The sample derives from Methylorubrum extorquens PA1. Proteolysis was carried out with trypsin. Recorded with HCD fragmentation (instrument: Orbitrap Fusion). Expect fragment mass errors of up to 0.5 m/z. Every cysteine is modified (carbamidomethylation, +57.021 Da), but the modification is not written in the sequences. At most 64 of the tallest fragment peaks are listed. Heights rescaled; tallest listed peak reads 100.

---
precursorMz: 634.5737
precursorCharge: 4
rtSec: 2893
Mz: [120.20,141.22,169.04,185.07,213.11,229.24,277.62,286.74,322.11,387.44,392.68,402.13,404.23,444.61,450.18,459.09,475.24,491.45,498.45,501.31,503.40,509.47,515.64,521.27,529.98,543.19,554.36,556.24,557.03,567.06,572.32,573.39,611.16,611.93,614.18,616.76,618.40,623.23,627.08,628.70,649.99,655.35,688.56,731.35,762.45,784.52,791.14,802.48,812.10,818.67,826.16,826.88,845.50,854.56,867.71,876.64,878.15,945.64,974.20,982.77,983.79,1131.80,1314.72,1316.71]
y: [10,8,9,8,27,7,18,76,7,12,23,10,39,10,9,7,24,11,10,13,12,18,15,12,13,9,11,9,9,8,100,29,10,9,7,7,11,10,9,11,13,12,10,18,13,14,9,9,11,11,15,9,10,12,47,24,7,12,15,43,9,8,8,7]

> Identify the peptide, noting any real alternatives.
TDRQPGFNTLAIHAGATPDPATGAR, 99%

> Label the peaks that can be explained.
F immonium 120.20, y6^2+ 286.74, y8^2+ or b7-18^2+ 392.68, y4 404.23, b8^2+ 459.09, y5 475.24, b4 501.31, b9^2+ 509.47, y12^2+ 543.19, y6-18 554.36, y6 572.32, y6 isotope 573.39, y13^2+ or b18-18^3+ 611.16, b6 655.35, b7 802.48, y24^3+ 812.10, b16^2+ 826.16, y18^2+ 867.71, b17^2+ 876.64, b19^2+ 982.77, b12 1314.72, y14-18 1316.71

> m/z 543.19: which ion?
m/z 543.19, ion y12^2+, the last 12 residues (AGATPDPATGAR), charge 2+.

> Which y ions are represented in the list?
y4, y5, y6, y12, y18 and y24.

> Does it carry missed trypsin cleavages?
The count is 1, after R3.